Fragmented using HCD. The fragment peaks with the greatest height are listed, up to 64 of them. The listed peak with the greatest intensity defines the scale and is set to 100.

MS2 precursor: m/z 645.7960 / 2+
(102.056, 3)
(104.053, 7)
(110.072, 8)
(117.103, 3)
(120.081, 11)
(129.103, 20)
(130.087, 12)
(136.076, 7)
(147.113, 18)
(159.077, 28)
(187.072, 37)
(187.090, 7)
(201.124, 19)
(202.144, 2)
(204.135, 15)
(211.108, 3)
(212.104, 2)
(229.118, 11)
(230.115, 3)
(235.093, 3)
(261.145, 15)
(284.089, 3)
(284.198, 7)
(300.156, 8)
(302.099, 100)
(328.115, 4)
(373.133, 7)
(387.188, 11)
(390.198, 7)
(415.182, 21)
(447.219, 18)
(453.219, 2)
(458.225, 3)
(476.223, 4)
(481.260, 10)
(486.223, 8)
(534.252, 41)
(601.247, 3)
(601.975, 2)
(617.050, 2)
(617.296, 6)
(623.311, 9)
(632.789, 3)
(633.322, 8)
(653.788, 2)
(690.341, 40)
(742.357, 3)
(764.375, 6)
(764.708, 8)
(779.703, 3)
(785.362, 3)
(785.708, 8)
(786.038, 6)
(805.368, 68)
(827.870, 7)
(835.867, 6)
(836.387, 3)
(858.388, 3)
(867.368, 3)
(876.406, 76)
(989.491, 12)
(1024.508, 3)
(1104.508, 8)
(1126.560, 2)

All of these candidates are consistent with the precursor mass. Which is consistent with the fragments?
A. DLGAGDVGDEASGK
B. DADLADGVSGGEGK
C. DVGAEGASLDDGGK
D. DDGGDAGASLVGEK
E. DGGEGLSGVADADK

Selected: B, DADLADGVSGGEGK.

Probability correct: 99%
Annotated peaks: 102.056 imm E | 129.103 y1-H2O | 130.087 y1-NH3 | 147.113 y1 | 159.077 a2 | 187.072 b2 | 201.124 int DL-CO | 204.135 y2 | 229.118 int DL | 284.089 b3-H2O | 300.156 int ADL | 302.099 b3 | 387.188 a4 | 390.198 y4 | 415.182 b4 | 447.219 y5 | 458.225 a5 | 486.223 b5 | 534.252 y6 | 601.247 b6 | 633.322 y7 | 690.341 y8 | 805.368 y9 | 858.388 y10-H2O | 876.406 y10 | 989.491 y11 | 1104.508 y12